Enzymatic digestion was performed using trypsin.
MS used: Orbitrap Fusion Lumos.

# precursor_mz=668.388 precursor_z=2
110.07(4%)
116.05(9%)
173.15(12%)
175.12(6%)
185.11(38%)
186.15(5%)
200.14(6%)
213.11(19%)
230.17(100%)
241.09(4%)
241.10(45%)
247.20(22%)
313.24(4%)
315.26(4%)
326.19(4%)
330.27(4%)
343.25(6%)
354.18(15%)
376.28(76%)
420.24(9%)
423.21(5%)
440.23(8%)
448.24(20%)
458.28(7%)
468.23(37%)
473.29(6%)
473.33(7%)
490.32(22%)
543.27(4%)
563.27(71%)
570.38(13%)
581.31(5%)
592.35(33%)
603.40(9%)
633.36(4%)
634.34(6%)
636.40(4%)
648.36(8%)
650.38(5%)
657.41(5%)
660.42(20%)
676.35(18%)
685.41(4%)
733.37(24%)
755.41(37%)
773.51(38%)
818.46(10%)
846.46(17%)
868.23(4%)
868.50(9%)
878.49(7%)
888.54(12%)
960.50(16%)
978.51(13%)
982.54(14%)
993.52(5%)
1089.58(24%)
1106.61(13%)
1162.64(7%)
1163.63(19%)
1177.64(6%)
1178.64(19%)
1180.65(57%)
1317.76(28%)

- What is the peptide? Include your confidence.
  (tmt)-W(diox)DLGLNK(tmt)
Match probability: 90%

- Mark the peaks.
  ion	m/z
intact tag	230.17
y1	376.28
a1	420.24
b1	448.24
y2-NH3	473.29
y2	490.32
b2	563.27
y3	603.40
a3	648.36
y4	660.42
b3	676.35
b4	733.37
y5	773.51
a5	818.46
b5	846.46
y6	888.54
b6	960.50

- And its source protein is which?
  Regulator of nonsense transcripts 1 (UPF1, A0A8C0RKR0), residues 334 to 340.

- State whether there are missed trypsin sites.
  No missed cleavages.

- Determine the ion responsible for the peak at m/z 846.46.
  The peak at m/z 846.46 comes from b5, that is, the first 5 residues (WDLGL), charge 1+.